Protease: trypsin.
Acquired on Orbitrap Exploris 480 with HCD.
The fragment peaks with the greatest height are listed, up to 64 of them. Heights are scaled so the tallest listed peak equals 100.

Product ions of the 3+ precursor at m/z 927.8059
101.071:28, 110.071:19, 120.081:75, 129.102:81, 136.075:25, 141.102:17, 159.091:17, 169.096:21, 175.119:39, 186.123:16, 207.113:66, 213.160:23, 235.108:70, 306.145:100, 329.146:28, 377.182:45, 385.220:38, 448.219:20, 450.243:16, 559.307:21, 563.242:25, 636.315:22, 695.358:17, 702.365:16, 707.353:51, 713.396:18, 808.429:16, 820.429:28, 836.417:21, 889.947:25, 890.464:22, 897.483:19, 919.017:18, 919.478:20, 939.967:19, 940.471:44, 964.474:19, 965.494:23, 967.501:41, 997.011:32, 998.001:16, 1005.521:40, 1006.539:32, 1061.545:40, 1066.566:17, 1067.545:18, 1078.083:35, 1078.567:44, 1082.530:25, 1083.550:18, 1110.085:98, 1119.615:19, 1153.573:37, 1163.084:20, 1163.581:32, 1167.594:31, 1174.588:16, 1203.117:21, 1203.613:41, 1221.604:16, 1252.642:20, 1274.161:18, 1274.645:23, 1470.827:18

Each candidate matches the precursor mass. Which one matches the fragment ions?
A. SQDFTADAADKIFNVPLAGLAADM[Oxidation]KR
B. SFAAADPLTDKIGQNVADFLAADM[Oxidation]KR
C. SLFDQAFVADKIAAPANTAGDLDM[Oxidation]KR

B (SFAAADPLTDKIGQNVADFLAADM[Oxidation]KR).

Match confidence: 99%
Fragment annotation: imm Q 101.071, imm F 120.081, y1 175.119, a2 207.113, b2 235.108, b3 306.145, internal-AAAD 329.146, b4 377.182, b5 448.219, y3 450.243, b6 563.242, y5 636.315, y6 707.353, y7 820.429, y8 967.501, y19^2 1061.545, y20-64^2 1078.083, y9 1082.530, y20^2 1110.085, y10 1153.573, y21^2 1167.594, y22^2 1203.117, y22^2+i 1203.613, y11 1252.642, y24^2 1274.161